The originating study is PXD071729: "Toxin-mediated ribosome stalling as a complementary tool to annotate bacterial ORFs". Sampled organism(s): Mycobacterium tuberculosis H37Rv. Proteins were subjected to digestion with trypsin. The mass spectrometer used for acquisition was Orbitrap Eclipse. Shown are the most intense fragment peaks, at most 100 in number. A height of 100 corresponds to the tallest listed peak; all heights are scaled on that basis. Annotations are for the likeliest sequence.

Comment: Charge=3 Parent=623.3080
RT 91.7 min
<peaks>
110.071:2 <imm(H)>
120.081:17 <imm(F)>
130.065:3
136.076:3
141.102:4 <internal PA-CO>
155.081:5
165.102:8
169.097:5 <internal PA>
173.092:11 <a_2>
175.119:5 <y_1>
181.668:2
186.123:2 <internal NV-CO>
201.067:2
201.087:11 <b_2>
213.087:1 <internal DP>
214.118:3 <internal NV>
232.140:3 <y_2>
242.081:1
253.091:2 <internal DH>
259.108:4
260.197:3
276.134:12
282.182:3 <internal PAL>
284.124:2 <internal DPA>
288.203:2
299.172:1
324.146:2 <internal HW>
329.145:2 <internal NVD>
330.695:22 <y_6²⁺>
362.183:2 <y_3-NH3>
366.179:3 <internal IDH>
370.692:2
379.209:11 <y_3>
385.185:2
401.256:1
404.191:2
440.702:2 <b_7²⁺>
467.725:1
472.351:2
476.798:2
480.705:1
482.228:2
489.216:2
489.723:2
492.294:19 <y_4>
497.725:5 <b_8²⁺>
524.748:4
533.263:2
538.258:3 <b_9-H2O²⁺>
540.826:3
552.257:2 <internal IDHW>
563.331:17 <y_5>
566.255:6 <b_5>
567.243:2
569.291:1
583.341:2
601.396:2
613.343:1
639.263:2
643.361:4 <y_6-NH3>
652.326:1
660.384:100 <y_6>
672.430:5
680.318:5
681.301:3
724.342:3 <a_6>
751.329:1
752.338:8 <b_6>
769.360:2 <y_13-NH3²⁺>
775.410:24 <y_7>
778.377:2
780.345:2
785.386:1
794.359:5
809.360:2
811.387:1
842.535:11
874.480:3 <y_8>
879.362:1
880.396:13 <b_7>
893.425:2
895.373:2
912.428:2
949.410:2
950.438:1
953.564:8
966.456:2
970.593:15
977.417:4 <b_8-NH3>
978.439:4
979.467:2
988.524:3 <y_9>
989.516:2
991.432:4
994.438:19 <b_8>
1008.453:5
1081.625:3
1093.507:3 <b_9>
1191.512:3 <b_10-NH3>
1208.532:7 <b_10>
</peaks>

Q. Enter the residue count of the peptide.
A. Its length is 16 residues.

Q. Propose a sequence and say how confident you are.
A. AEIDHWQNVDPALFGR
ID confidence: 0.99
Alternatives: none close
Probably mixed in: FQQGLAELVIK, charge 2, m/z 623.36; its peaks: y_2 260.20, b_2 276.13, b_3 404.19, y_4 472.35, y_5 601.40, y_6 672.43, y_8 842.54, y_9 970.59